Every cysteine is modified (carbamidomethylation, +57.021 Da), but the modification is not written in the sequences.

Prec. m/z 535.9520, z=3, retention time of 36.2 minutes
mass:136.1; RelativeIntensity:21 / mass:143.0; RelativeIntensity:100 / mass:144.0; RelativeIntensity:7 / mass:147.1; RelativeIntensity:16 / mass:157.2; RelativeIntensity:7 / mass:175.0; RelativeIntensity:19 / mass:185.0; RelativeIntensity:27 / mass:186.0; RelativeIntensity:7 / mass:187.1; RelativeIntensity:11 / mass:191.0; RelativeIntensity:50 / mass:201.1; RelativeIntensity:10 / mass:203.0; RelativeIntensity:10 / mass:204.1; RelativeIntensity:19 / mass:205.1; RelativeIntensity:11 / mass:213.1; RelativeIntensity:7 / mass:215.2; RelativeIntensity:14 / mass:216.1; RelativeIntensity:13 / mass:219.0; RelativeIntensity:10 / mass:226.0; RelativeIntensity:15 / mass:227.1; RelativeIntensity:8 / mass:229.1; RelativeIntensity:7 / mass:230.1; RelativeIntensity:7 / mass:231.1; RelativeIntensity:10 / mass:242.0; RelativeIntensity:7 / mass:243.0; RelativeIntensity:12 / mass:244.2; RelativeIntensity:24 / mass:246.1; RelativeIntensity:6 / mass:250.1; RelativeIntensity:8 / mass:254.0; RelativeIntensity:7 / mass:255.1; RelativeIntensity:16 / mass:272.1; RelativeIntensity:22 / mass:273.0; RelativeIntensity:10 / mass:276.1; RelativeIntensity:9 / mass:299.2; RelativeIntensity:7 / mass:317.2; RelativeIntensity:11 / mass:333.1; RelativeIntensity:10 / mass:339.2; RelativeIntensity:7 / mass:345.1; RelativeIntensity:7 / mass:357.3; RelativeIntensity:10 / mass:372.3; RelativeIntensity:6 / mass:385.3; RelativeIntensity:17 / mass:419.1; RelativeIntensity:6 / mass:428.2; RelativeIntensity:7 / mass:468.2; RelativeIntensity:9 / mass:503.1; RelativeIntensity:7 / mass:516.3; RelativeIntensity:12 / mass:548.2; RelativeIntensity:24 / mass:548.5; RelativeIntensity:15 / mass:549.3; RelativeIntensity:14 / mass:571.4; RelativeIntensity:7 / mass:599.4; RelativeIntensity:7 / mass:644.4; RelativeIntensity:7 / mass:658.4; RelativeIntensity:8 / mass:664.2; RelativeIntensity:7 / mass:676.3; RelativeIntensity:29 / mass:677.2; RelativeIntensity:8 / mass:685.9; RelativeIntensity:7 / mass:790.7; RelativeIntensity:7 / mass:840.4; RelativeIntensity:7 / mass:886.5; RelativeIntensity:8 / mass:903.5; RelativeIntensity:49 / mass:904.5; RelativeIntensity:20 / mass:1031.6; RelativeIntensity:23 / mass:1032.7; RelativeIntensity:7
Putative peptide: SMNEIKNLQYLPR (prob. 0.99)
Calculated mass: 1604.8345 Da
Precursor mass error: -0.2 ppm
Matched intensity: 40%
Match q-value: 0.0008
Protein match: Lysine-specific demethylase 9 (RSBN1, Q5VWQ0)
Residues: 554-566
Species: Homo sapiens
Neutral mass: 1604.834 Da
Residues whose order the peaks leave open: S1-M2, E4-I5, N7-L8
Ion assignments: 175.0 y1 +R | 272.1 y2 +P | 385.3 y3 +L | 548.2 y4 +Y | 676.3 y5 +Q | 903.5 y7 +NL | 1031.6 y8 +K | 516.3 y8^2 | 219.0 b2 +SM | 333.1 b3 +N | 157.2 y1-H2O | 255.1 y2-NH3 | 658.4 y5-H2O | 201.1 b2-H2O | 191.0 a2 | 136.1 Imm-Y | 677.2 y5 iso1 | 904.5 y7 iso1 | 1032.7 y8 iso1

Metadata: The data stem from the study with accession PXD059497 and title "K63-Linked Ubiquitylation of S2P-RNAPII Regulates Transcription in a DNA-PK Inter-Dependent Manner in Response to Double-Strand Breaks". Sample species: Homo sapiens. For digestion, trypsin was used. Recorded with HCD fragmentation (instrument: Orbitrap Fusion Lumos). Fragments were measured at unit resolution, so match them within 0.5 m/z.